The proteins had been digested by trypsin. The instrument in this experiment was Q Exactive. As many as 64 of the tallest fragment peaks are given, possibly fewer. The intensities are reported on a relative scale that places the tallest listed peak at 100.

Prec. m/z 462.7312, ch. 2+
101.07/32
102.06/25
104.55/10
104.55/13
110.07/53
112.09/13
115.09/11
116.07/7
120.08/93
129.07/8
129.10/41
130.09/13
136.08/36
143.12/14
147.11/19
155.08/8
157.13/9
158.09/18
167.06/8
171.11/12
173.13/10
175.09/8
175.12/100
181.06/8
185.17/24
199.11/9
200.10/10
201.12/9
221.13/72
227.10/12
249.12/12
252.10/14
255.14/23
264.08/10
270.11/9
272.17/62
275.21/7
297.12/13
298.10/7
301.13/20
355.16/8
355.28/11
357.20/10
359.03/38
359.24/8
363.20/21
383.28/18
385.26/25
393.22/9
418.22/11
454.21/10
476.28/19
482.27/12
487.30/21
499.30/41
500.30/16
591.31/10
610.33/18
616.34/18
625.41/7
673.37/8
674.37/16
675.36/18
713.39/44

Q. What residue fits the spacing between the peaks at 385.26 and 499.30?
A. A residue mass of 114.04, that of asparagine (N), matches the observed gap of 114.04.

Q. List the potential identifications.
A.
- [Gln->pyro-Glu]-QDAQNLPR (0.99)

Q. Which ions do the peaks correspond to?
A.
175.12: y1
272.17: y2
385.26: y3
499.30: y4
298.10: b3
158.09: y1-17
255.14: y2-17
482.27: y4-17
610.33: y5-17
270.11: a3
454.21: parent-17^2+
101.07: immonium Q
112.09: immonium R-17
Likely also present: LVPEQIAR, 2+, precursor 463.28. Ions: y3 359.24, y4 487.30, y5 616.34, y6 713.39